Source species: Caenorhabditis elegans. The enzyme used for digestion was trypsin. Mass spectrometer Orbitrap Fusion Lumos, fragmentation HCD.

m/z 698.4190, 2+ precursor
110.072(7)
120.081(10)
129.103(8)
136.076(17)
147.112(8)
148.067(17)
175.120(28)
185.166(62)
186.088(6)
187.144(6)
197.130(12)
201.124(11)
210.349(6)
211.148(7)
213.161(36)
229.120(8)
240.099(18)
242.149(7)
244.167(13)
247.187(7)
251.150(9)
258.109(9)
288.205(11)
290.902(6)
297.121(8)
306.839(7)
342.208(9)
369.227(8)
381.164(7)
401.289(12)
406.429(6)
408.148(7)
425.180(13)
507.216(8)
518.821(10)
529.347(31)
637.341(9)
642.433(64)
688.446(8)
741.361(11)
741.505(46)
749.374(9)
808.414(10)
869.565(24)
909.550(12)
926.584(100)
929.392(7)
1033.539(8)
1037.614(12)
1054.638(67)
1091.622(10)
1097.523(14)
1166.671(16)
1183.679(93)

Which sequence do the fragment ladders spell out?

Since the precursor at m/z 698.4190 has charge 2+, its neutral mass is 1394.823 Da.

The y series is read from the C-terminus and starts from water plus a proton (19.018):
y1 175.120: +156.102 = R
y2 288.205: +113.085 = L/I
y3 401.289: +113.084 = L/I
y4 529.347: +128.058 = Q
y5 642.433: +113.086 = L/I
y6 741.505: +99.072 = V
y7 869.565: +128.060 = Q
y8 926.584: +57.019 = G
y9 1054.638: +128.054 = Q
y10 1183.679: +129.041 = E
Final y -> MH+: 212.15 = tentatively L/I + V, order unknown

Stepping through the b ions from the N-terminus, beginning from a proton (1.007):
b2 213.161: +212.154 = tentatively L/I + V, order unknown
b3 342.208: +129.047 = E

So far the sequence reads (212.154 Da)EQGQVLQLLR, with masses in place of the unread parts. L is written for L/I.

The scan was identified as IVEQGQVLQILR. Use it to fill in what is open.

IV accounts for the 212.154 gap (calc. 212.152).
Calculated mass 1394.825 Da; observed 1394.823 Da.

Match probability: 99%
Assigned peaks: y1 = 175.120, a2 = 185.166, internal QG = 186.088, internal VE-CO = 201.124, b2 = 213.161, internal VE = 229.120, internal EQ-H2O = 240.099, internal LQ = 242.149, internal EQ = 258.109, y2 = 288.205, b3 = 342.208, y3 = 401.289, y4 = 529.347, b6-H2O = 637.341, y5 = 642.433, y6 = 741.505, y7 = 869.565, y8-NH3 = 909.550, y8 = 926.584, y9-NH3 = 1037.614, y9 = 1054.638, b10-NH3 = 1091.622, y10-NH3 = 1166.671, y10 = 1183.679